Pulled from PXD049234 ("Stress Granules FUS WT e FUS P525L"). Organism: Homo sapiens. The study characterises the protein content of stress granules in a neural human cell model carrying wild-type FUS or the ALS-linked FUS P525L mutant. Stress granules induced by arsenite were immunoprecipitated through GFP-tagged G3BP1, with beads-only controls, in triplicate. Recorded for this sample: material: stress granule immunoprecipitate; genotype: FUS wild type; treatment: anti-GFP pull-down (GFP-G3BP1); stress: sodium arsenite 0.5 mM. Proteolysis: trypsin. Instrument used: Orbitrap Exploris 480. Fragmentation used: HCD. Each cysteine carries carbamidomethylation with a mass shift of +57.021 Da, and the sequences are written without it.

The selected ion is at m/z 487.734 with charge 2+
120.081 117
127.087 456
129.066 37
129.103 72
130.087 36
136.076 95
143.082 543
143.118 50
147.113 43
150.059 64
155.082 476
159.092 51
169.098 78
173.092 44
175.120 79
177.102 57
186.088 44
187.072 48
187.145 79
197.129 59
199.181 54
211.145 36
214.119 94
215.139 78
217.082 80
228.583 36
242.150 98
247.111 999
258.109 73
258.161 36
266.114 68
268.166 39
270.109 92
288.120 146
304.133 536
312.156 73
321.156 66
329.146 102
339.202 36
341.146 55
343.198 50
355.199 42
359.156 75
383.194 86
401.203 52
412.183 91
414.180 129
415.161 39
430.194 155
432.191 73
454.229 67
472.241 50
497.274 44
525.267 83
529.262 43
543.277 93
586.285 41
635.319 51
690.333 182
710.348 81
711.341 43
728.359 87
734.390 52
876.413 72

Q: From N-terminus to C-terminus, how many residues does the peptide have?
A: Its length is 10 residues.

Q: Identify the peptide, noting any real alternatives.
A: AAADTLQGPM (high, 99%)

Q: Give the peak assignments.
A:
247.111  y2
143.082  b2
304.133  y3
155.082  int(GP)
127.087  int(GP-CO)
430.194  b5
288.120  int(ADT)
414.180  y4-H2O
329.146  b4
242.150  int(LQ)
214.119  b3
543.277  b6
270.109  int(ADT-H2O)
412.183  b5-H2O
728.359  b8
525.267  b6-H2O
710.348  b8-H2O
217.082  int(DT)
187.145  int(TL-CO)
215.139  int(TL)
359.156  int(AADT)
258.109  int(AAD)
432.191  y4
150.059  y1
197.129  int(TL-H2O)
401.203  int(ADTL)
343.198  int(TLQ)
187.072  int(AD)
186.088  int(QG)
415.161  y4-NH3

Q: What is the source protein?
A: Enhancer of mRNA-decapping protein 4 (EDC4, Q6P2E9), residues 1101 to 1110.

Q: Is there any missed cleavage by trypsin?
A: No site was missed.